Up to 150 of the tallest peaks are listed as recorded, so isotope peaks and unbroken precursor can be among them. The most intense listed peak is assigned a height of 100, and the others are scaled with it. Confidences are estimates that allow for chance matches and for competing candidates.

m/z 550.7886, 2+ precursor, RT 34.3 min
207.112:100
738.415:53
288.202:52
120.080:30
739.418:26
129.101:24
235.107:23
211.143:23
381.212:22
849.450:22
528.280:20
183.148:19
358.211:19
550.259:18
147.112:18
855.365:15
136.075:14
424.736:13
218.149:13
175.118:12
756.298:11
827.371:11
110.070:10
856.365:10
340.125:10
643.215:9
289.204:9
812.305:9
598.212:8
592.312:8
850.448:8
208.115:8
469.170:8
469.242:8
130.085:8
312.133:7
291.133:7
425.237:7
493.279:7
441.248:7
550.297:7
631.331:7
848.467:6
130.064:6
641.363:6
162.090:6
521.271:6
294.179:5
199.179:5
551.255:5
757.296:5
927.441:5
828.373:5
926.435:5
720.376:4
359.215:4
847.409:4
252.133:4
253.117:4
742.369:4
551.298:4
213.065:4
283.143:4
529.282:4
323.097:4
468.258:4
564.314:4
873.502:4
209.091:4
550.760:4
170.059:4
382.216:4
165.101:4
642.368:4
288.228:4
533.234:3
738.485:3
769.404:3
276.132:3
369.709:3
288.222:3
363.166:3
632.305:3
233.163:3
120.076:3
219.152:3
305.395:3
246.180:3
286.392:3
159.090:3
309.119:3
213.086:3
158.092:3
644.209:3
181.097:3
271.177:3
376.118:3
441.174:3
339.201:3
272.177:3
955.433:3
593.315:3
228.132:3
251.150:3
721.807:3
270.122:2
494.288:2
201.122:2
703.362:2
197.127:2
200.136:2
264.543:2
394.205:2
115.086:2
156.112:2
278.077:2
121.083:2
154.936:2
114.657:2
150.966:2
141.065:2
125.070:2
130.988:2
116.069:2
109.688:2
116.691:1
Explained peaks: 147.112 y1 +K | 218.149 y2 +A | 381.212 y3 +Y | 528.280 y4 +F | 641.363 y5 +L | 738.415 y6 +P | 369.709 y6++ | 235.107 b2 +SF | 363.166 b3 +Q | 129.101 y1-H2O | 130.085 y1-NH3 | 201.122 y2-NH3 | 849.450 y7-NH3 | 207.112 a2 | 183.148 int(PL-CO) | 211.143 int(PL) | 276.132 int(FQ) | 339.201 int(QPL) | 358.211 int(PLF) | 521.271 int(PLFY) | 592.312 int(PLFYA) | 120.080 immonium F | 136.075 immonium Y | 121.083 immonium F M+1 | 208.115 a2 M+1 | 219.152 y2 M+1 | 359.215 int(PLF) M+1 | 382.216 y3 M+1 | 529.282 y4 M+1 | 593.315 int(PLFYA) M+1 | 642.368 y5 M+1 | 739.418 y6 M+1 | 850.448 y7-NH3 M+1
Suggested sequence: SFQPLFYAK, high
Modifications: none; Elemental formula: C55H77N11O13; Calculated monoisotopic mass: 1099.5702 Da; Intensity explained: 51%; Taxon: Flavobacterium johnsoniae; Stretches of unproven order: S1-F2

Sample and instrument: The sample material stems from Flavobacterium johnsoniae UW101. Sample conditions: strain: UW101; material: soluble fraction; extract: SDS-PAGE gel bands, trypsin digest. Cleavage enzyme: trypsin. Recorded on Orbitrap Fusion Lumos.